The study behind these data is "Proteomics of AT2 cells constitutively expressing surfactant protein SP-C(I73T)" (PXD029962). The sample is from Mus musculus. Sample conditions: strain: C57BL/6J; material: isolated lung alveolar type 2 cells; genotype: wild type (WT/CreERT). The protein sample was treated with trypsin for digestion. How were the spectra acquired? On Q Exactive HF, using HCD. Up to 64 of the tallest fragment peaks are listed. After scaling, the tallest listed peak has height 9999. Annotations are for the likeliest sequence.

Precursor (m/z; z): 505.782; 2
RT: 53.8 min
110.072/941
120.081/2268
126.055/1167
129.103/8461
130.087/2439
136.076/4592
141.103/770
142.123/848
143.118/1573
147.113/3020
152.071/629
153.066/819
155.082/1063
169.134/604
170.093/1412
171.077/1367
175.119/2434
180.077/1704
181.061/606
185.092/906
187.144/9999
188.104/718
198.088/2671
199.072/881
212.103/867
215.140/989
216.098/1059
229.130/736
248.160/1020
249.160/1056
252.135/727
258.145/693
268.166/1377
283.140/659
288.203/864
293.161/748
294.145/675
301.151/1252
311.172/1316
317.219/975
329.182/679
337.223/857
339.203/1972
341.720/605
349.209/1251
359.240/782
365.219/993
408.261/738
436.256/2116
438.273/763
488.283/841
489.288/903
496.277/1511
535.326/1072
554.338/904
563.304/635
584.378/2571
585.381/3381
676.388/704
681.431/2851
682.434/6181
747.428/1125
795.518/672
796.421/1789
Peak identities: 147.11 is y1 +K, 248.16 is y2 +T, 349.21 is y3 +T, 496.28 is y4 +F, 796.42 is y7 +NSV, 215.14 is b2 +TL, 329.18 is b3 +N, 129.10 is y1-H2O, 130.09 is y1-NH3, 311.17 is b3-H2O, 187.14 is a2, 283.14 is int NSV-H2O, 301.15 is int NSV, 120.08 is immonium F
Leading candidate: TLNSVFTTK
Conf.: almost certain, 99%
Runners-up: none
Mods: none
Calculated monoisotopic mass: 1009.5444 Da
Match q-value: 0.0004
Source protein: Zinc finger CCCH-type antiviral protein 1 (Zc3hav1, Q3UPF5)
Position in protein: 688-696